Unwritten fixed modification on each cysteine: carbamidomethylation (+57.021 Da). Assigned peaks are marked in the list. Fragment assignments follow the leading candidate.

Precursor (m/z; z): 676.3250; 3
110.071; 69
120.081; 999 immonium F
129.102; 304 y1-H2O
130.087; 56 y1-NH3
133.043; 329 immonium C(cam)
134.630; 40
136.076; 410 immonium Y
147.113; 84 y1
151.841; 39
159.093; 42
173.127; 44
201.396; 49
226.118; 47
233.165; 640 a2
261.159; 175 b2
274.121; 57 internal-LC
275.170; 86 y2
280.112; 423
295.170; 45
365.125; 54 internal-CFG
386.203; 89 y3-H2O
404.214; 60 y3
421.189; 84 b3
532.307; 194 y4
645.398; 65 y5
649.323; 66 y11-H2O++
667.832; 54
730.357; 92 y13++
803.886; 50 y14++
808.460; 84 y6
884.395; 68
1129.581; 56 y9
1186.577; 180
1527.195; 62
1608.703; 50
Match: FLCFGSEGGTYYIKEQK 0.99
Formula: C93H135N21O28S | Theoretical neutral mass: 2025.9506 Da | Explained intensity: 77% | Bond coverage: 10 of 16 | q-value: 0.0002 | From protein: RNA-binding protein RO60 (RO60, P10155) | Protein positions: 36-52 | Protein's organism: Homo sapiens

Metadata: Origin (species): Homo sapiens. The sample: run type: fraction series; material: kidney cortex biopsy, pooled; fraction: gel slice 12. The digesting enzyme was trypsin. Recorded on Q Exactive HF.